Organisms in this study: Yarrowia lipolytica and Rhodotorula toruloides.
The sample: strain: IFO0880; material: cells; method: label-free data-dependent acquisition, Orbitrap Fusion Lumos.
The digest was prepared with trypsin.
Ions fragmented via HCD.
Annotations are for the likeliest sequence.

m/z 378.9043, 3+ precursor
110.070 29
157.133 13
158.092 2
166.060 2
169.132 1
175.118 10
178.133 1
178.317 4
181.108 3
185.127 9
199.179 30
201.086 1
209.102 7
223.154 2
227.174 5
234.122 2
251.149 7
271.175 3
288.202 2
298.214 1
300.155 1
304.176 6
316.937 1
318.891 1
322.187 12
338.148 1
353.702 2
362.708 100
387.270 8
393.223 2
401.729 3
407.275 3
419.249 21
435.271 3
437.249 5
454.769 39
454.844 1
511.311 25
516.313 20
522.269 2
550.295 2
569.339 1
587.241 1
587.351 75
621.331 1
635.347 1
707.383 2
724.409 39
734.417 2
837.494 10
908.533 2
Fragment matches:
* 110.070 = imm(H)
* 157.133 = internal LA-CO
* 158.092 = y1-NH3
* 175.118 = y1
* 181.108 = internal HA-CO
* 185.127 = internal LA
* 199.179 = a2
* 201.086 = internal AE
* 209.102 = internal HA
* 223.154 = internal LH-CO
* 227.174 = b2
* 251.149 = internal LH
* 271.175 = y2-NH3
* 288.202 = y2
* 298.214 = b3
* 300.155 = internal AEV
* 322.187 = internal ALH
* 338.148 = internal HAE
* 353.702 = y6-H2O^2+
* 362.708 = y6^2+
* 387.270 = y3
* 393.223 = internal ALHA
* 419.249 = y7^2+
* 435.271 = internal LALH
* 454.769 = y8^2+
* 511.311 = y9^2+
* 516.313 = y4
* 569.339 = y5-H2O
* 587.351 = y5
* 707.383 = y6-NH3
* 724.409 = y6
* 837.494 = y7
* 908.533 = y8
Proposed peptides:
1. LLALHAEVLR - 0.99
Modifications: none
Formula: C52H91N15O13
Theoretical neutral mass: 1133.6921 Da
Precursor mass error: -0.9 ppm
Bonds covered: 9 of 9
Residues whose order the peaks leave open: none